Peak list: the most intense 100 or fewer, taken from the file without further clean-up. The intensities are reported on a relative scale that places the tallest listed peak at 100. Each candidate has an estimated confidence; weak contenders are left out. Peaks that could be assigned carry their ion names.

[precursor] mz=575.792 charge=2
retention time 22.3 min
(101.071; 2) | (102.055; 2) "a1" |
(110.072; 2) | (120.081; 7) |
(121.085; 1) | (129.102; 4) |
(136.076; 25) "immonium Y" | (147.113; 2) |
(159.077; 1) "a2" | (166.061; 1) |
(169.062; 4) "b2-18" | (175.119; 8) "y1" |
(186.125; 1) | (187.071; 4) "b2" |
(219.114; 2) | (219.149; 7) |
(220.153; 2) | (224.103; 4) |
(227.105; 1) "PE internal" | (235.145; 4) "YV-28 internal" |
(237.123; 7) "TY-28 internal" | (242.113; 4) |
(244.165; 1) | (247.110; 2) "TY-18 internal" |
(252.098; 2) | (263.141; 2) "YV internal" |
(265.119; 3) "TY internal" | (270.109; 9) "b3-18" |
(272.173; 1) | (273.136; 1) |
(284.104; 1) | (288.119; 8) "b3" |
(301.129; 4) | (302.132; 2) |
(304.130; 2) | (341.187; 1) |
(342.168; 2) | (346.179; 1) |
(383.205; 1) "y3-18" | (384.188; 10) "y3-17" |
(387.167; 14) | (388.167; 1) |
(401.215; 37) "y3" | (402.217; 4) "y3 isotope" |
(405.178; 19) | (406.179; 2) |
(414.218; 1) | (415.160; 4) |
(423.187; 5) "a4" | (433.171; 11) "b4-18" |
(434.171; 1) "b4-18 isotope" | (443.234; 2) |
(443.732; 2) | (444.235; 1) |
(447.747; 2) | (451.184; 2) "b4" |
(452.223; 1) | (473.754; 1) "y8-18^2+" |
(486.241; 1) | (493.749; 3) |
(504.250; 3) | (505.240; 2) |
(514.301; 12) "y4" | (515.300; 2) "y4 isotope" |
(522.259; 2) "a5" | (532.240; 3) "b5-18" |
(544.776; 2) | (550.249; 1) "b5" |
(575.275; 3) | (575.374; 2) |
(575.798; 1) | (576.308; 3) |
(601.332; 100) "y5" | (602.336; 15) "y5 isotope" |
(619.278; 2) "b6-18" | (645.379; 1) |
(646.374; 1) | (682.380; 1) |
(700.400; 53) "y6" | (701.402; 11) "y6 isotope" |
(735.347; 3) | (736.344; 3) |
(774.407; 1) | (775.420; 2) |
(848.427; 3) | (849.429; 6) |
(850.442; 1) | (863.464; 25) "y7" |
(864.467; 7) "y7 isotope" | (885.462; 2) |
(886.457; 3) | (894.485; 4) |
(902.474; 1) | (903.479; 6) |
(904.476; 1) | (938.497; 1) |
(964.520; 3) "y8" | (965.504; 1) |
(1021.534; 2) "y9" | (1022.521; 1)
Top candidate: EGTYVSIPER (secure, 99%)
Modifications: none
Molecular formula: C50H79N13O18
Backbone bonds with an ion: 8 of 9
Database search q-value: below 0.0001
Source protein: Small ribosomal subunit protein uS4 (rpsD, F0RF17)
Protein's organism: Cellulophaga lytica
Order not shown by the fragments: P8-E9

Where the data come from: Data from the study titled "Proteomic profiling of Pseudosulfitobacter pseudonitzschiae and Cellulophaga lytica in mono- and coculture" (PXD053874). Species in the dataset: Cellulophaga lytica and Pseudosulfitobacter pseudonitzschiae. Conditions of this sample: material: cells from agar colonies; medium: RMAR agar (1.2% agar). The protease used was trypsin. How were the spectra acquired? On Orbitrap Exploris 480, using HCD.